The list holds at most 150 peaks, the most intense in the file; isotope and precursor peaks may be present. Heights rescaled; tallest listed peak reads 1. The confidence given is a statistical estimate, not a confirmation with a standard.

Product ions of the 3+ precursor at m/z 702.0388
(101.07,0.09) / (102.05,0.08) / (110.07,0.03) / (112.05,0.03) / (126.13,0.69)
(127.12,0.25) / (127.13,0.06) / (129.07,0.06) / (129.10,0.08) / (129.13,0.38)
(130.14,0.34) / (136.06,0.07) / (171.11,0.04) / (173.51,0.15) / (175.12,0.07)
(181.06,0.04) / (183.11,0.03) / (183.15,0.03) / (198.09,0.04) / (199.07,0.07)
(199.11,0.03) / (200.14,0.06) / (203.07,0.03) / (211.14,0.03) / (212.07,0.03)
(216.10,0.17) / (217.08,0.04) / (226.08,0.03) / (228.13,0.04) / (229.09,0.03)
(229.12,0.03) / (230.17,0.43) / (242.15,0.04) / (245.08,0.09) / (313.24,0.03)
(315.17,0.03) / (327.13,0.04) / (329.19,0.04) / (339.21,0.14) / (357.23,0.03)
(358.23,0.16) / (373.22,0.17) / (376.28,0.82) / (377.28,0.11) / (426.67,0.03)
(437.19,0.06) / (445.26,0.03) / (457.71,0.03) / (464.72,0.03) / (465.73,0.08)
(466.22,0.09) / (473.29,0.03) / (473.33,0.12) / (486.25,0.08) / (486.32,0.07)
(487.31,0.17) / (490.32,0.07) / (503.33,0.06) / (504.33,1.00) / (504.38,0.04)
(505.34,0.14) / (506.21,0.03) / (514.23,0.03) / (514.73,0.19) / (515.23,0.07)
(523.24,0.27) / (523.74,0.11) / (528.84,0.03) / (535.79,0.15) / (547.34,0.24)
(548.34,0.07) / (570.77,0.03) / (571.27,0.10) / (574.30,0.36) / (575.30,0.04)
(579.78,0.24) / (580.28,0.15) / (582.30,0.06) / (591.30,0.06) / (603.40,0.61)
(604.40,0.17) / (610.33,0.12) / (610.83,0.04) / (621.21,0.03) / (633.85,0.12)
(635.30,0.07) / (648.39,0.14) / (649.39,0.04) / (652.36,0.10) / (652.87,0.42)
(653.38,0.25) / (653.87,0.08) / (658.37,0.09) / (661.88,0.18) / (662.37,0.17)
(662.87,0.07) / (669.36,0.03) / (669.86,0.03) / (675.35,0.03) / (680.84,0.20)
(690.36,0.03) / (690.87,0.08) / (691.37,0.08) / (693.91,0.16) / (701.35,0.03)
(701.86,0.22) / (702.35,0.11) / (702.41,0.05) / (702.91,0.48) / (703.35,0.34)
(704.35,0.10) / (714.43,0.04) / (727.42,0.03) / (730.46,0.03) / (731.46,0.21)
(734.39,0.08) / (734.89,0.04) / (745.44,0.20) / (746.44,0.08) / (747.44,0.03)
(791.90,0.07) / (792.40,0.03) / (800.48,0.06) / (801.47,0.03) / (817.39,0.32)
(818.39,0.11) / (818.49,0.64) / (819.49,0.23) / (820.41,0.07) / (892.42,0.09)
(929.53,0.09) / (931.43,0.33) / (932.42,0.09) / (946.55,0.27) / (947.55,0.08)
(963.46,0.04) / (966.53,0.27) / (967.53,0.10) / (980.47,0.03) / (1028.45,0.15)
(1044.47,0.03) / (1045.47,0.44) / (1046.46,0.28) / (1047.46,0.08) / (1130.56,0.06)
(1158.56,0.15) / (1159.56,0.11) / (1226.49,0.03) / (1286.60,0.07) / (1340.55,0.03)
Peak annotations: 376.28 y1 | 504.33 y2 | 603.40 y3 | 731.46 y4 | 818.49 y5 | 946.55 y6 | 358.23 b1 | 445.26 b2 | 574.30 b3 | 817.39 b5 | 931.43 b6 | 1045.47 b7 | 1158.56 b8 | 1286.60 b9 | 486.32 y2-H2O | 487.31 y2-NH3 | 714.43 y4-NH3 | 800.48 y5-H2O | 801.47 y5-NH3 | 929.53 y6-NH3 | 1028.45 b7-NH3 | 1130.56 a8 | 198.09 int(QS-H2O) | 199.07 int(SE-H2O) | 200.14 int(NL-CO) | 216.10 int(QS) | 217.08 int(SE) | 228.13 int(NL) | 229.09 int(NN) | 242.15 int(LQ) | 315.17 int(SQV) | 101.07 immonium Q | 102.05 immonium E | 230.17 cleaved tag | 126.13 tag reporter | 127.12 tag reporter | 127.13 tag reporter | 129.13 tag reporter | 130.14 tag reporter | 377.28 y1 isotope | 505.34 y2 isotope | 575.30 b3 isotope | 604.40 y3 isotope | 818.39 b5 isotope | 819.49 y5 isotope | 947.55 y6 isotope | 1159.56 b8 isotope
Rank 1: [+229.1629]-QSEENNNLQSQVQK[+229.1629]
Posterior probability: 0.99
Modified residues: a TMT 6/10/11-plex tag on the N-terminus and a TMT 6/10/11-plex tag on K14
Elemental formula: C81[13C]8H148N24[15N]2O32
Backbone bonds with an ion: 12 of 13
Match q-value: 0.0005
Species: Homo sapiens
Residues the ladder does not order: E4-N5

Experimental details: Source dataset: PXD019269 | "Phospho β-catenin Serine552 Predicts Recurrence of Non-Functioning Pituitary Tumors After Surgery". The sample under study is from Homo sapiens. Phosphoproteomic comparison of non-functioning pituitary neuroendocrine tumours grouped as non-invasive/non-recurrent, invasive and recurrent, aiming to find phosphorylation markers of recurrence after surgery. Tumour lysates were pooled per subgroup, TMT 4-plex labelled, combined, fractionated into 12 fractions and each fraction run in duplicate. Experimental condition: material: pituitary tumour tissue; clinical group: non-functioning pituitary tumour; extract: TiO2 phosphopeptide enrichment; tmt channels: non-invasive/non-recurrent (126), invasive (127, 129), recurrent (130); fraction: bRPLC fraction 12. Protease for the digest: trypsin. Fragmentation: HCD; instrument: LTQ Orbitrap.